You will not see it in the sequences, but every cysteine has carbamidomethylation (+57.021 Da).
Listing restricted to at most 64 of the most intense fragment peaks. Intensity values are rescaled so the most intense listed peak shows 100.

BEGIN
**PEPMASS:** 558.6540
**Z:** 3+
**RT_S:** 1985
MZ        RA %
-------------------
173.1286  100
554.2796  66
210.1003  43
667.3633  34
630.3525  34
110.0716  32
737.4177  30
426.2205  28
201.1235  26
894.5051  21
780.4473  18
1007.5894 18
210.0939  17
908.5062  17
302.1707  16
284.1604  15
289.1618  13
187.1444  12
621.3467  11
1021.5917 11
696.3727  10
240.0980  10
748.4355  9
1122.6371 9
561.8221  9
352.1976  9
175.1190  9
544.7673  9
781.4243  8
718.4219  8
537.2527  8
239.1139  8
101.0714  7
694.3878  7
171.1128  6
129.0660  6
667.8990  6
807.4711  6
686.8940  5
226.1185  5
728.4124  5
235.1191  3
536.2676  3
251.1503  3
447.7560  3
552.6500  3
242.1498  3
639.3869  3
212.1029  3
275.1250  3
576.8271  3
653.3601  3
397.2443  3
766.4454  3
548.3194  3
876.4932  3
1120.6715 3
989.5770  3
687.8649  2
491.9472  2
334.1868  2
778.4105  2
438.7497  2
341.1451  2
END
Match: SLTIHTIQLIQHNR
Match probability: 0.99
Other contenders: n/a
Modifications: none
Share of listed intensity explained: 77%
Bonds covered: 12 of 13
Source protein: STAGA complex 65 subunit gamma (SUPT7L, O94864)
Position in protein: 61-74
Precursor neutral mass: 1672.940 Da
Residues whose order the peaks leave open: S1-L2
Annotated peaks: 101.07 immonium Q; 110.07 immonium H; 173.13 a2; 175.12 y1; 201.12 b2; 239.11 internal HT; 242.15 internal IQ; 251.15 internal IH; 284.16 b3-H2O; 289.16 y2; 302.17 b3; 334.19 y5++; 352.20 internal TIH; 397.24 b4-H2O; 426.22 y3; 438.75 b8-H2O++; 447.76 b8++; 491.95 y12+++; 536.27 y4-H2O; 537.25 y4-NH3; 552.65 precursor-H2O+++; 554.28 y4; 561.82 y9++; 621.35 y10-H2O++; 630.35 y10++; 653.36 b6; 667.36 y5; 686.89 y11++; 728.41 y12-H2O++; 737.42 y12++; 748.44 b7-H2O; 766.45 b7; 780.45 y6; 876.49 b8-H2O; 894.51 b8; 908.51 y7; 989.58 b9-H2O; 1007.59 b9; 1021.59 y8; 1120.67 b10; 1122.64 y9

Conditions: Sample organism: Homo sapiens. Spectra were acquired by HCD fragmentation.